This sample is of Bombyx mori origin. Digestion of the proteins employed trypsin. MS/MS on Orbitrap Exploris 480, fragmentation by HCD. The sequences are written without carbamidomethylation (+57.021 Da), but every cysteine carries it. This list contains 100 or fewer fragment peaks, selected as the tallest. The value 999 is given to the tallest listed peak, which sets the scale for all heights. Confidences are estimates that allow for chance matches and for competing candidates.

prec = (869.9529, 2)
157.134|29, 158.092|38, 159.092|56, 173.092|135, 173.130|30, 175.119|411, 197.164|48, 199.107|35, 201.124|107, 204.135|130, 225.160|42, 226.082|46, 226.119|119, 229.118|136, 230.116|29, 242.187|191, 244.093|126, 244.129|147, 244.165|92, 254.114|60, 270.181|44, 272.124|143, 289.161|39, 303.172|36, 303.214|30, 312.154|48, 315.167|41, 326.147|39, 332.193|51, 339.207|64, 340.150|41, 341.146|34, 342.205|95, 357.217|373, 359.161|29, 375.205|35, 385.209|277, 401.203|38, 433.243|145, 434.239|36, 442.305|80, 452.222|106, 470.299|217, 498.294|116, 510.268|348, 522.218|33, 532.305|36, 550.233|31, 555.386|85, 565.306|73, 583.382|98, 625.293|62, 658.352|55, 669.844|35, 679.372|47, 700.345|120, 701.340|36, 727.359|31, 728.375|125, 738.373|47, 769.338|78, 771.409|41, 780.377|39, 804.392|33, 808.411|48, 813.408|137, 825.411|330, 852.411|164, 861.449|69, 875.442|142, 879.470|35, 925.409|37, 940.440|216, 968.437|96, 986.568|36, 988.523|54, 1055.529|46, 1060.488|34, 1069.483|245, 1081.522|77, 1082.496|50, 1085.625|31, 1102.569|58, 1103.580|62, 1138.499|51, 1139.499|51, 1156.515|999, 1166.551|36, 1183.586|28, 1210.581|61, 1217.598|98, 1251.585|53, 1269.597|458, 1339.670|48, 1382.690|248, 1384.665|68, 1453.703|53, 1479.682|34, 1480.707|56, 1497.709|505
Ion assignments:
158.09  y1-17
173.13  int. LS-28
175.12  y1
201.12  int. LS
225.16  b2-17
229.12  int. DL
242.19  b2
244.13  int. KD
339.21  b3-18
342.21  int. DLL
357.22  b3
442.31  a4
470.30  b4
510.27  y4
555.39  a5
583.38  b5
625.29  y5
738.37  y6
813.41  y14^2
825.41  y7
940.44  y8
1069.48  y9
1138.50  y10-18
1139.50  y10-18 iso1
1156.52  y10
1251.59  y11-18
1269.60  y11
1382.69  y12
1497.71  y13
What it could be:
  IKDLLSEDSLDSFTR	90%
Theoretical neutral mass: 1737.8785 Da
Backbone bonds with an ion: 12 of 14
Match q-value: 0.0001
Source protein: Serpin domain-containing protein (692573, A0A8R2R4K6)
Measured neutral mass: 1737.891 Da